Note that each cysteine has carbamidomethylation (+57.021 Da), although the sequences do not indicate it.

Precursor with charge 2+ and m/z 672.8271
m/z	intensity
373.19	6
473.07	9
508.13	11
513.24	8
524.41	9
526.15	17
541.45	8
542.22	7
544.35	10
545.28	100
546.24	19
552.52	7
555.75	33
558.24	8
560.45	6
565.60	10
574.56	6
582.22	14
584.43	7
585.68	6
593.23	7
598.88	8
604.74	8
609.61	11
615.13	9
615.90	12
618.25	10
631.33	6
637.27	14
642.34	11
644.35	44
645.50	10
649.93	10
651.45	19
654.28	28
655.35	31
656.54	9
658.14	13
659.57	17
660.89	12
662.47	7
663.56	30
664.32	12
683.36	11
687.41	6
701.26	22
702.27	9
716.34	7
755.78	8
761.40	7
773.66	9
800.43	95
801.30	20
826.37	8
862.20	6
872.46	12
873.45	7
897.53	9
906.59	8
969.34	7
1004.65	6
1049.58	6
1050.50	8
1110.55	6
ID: DVEEDIVPLCR [secure, 99%]
PTMs: only the fixed ones
Calculated mass: 1343.6391 Da
Share of listed intensity explained: 43%
Cleavages seen: 4 of 10
Organism: Ceratopteris richardii
Precursor neutral mass: 1343.640 Da
Order not shown by the fragments: D1-E4, D5-I6, L9-R11
Peaks accounted for:
ion	m/z
b4	473.07
y4	545.28
y4+i	546.24
y5	644.35
y5+i	645.50
precursor-H2O^2	663.56
b6-H2O	683.36
b6	701.26
b6+i	702.27
b7	800.43
b7+i	801.30
y7	872.46
y7+i	873.45
b8	897.53

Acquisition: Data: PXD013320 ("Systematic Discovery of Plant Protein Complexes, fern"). Sample source (organism): Ceratopteris richardii. The sample: run type: fraction series; material: frond extract; extract: native extract, size exclusion chromatography. Peptides were produced with trypsin as the protease. Instrument used: Orbitrap Fusion. Low-resolution MS/MS; allow 0.5 m/z on fragment masses.